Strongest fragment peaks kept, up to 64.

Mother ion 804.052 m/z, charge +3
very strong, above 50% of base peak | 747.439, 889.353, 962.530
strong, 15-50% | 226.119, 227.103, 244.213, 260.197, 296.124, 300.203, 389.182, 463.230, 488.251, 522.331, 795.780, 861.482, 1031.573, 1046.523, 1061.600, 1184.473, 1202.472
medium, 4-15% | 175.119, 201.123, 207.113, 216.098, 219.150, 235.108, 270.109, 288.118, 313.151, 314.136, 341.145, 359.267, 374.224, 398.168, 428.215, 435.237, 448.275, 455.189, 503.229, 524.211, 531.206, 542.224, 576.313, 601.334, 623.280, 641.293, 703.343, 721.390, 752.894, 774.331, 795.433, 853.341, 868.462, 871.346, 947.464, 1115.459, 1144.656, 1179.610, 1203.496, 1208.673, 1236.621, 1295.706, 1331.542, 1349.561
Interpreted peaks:
260.20  y2
359.27  y3
522.33  y4
747.44  y6
374.22  y6++
861.48  y7
962.53  y8
1061.60  y9
1208.67  y10
1295.71  y11
288.12  b3
774.33  b9
889.35  b10
1115.46  b12
1202.47  b13
1349.56  b14
752.89  y13-NH3++
270.11  b3-H2O
341.15  b4-H2O
398.17  b5-H2O
455.19  b6-H2O
542.22  b7-H2O
641.29  b8-H2O
871.35  b10-H2O
1184.47  b13-H2O
1331.54  b14-H2O
201.12  int. VT
207.11  int. SF-CO
216.10  int. TN
226.12  int. PQ
227.10  int. PE
235.11  int. SF
296.12  int. PES-H2O
313.15  int. TNP
314.14  int. PES
389.18  int. PQY
488.25  int. PQYV
503.23  int. NPQY
601.33  int. PQYVI
Call: EGTAGGSVDDPESFVTNPQYVIK [confident]
Modifications: none; Formula: C105H160N26O39; Theoretical neutral mass: 2409.1336 Da; Share of listed intensity explained: 70%; Bonds covered: 12 of 22; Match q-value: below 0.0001; Observed mass: 2409.134 Da

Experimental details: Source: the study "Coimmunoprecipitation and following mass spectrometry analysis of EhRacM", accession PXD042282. The sample under study is from Entamoeba histolytica HM-1:IMSS. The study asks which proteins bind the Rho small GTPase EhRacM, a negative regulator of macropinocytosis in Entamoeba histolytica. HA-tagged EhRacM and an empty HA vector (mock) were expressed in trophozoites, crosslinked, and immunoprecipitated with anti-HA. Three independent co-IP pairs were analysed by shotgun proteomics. The sample: strain: HM-1:IMSS; material: trophozoites; genotype: HA-EhRacM overexpression; treatment: DSP crosslinking; medium: BIS medium; extract: anti-HA co-immunoprecipitation eluate. Digestion was done with trypsin. Instrument for these spectra: Orbitrap Fusion Lumos.